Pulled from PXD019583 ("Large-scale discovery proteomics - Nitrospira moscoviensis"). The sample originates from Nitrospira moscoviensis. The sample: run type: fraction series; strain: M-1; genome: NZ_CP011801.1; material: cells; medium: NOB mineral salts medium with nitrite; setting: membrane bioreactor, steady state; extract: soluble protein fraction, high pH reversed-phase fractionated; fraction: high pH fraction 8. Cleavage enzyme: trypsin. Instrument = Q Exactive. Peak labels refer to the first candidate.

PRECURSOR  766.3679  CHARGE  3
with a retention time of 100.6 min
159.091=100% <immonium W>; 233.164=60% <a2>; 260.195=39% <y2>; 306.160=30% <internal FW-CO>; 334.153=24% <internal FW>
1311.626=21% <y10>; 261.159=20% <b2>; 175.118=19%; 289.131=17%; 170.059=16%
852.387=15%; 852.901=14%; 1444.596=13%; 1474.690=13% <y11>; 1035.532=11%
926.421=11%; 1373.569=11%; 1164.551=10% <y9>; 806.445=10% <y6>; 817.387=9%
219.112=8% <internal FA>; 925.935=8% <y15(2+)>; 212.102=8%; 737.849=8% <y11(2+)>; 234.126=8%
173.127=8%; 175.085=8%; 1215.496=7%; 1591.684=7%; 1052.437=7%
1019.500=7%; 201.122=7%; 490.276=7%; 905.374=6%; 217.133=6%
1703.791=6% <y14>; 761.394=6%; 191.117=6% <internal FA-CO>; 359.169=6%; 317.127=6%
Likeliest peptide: LFWFASAYFENDRFQDLK (0.99)
PTMs: none | Monoisotopic mass: 2296.0953 Da | Error: -5.8 ppm | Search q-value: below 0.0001 | Source protein: DUF481 domain-containing protein (NITMOv2_0200, A0A0K2G6T4) | Location: 199-216 | Organism: Nitrospira moscoviensis | Neutral mass: 2296.082 Da